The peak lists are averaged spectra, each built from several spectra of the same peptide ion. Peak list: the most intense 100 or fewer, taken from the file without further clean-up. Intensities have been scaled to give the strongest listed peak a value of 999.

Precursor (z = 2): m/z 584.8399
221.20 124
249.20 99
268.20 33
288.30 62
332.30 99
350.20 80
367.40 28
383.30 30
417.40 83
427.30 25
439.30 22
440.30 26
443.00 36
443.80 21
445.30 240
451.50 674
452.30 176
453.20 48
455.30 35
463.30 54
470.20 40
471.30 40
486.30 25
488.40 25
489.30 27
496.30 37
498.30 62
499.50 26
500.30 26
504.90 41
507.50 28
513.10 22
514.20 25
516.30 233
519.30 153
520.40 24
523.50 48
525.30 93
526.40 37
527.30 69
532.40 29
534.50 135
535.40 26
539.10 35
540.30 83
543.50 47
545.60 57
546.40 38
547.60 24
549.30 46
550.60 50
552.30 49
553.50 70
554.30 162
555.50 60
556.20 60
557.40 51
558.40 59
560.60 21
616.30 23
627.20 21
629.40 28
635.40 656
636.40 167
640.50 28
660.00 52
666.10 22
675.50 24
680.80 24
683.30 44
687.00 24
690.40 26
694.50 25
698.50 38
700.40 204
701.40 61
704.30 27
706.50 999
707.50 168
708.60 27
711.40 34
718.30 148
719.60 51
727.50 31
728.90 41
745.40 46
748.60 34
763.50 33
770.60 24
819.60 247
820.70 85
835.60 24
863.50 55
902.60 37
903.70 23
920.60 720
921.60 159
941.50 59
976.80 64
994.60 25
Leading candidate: TFTIAALYLR
How sure: very high
Modified residues: none
Formula: C56H89N13O14
Theoretical neutral mass: 1167.6652 Da
Organism: Escherichia coli
Residues whose order the peaks leave open: T1-F2, A6-L7
Peaks accounted for: 706.50 y6, 920.60 y8, 451.50 y3, 635.40 y5, 819.60 y7, 445.30 b4-H2O, 516.30 b5-H2O, 700.40 b7-H2O, 707.50 y6 13C, 636.40 y5 13C, 921.60 y8 13C, 534.50 y9++ or b5, 221.20 a2, 249.20 b2, 332.30 b3-H2O, 820.70 y7 13C, 350.20 b3, 288.30 y2, 701.40 b7-H2O 13C, 863.50 b8-H2O, 463.30 b4, 902.60 y8-H2O, 994.60 b9, 903.70 y8-H2O 13C

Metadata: The analysed material came from Escherichia coli. The fragmentation method was CID. Fragment masses are of low resolution, good to about 0.5 m/z.